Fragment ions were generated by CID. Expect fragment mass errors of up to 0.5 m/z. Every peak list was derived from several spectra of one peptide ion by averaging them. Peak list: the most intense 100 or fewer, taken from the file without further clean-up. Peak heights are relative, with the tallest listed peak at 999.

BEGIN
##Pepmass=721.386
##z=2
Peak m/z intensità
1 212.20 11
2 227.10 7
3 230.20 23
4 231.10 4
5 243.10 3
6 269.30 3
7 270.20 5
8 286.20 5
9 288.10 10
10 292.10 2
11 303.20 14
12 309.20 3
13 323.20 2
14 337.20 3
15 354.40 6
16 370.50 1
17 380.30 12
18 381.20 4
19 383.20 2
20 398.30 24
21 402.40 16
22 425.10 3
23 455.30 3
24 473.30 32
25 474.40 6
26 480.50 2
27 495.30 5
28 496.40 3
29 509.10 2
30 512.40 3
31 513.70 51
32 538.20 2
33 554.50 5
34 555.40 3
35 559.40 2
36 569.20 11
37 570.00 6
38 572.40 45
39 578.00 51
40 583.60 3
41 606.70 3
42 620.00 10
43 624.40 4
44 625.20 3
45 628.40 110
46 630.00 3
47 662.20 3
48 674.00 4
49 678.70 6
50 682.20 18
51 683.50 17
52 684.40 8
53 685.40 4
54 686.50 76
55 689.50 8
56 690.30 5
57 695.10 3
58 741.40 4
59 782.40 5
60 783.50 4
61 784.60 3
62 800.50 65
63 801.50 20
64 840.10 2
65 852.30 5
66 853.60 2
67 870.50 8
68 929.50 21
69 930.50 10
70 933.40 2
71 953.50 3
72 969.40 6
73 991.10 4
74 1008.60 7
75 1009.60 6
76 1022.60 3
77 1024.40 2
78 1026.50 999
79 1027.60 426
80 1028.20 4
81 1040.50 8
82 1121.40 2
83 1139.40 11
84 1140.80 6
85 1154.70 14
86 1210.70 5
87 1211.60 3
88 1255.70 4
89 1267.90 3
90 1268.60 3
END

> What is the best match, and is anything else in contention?
GETKPEVEVAVAGR (prob. 0.99)

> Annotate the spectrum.
- y10, 1026.50
- y10 13C, 1027.60
- y12^2, 628.40
- y8, 800.50
- y11^2, 578.00
- y10^2, 513.70
- y6, 572.40
- y5, 473.30
- b4-H2O, 398.30
- y9, 929.50
- y8 13C, 801.50
- y9 13C, 930.50
- y5 13C, 474.40

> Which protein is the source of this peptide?
Lysine--tRNA ligase, cytoplasmic (krs1, Q9UUE6), residues 118 to 131.

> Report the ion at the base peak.
m/z 1026.50, ion y10, the last 10 residues (PEVEVAVAGR), charge 1+.

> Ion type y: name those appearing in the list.
y5, y6, y8, y9, y10, y11 and y12.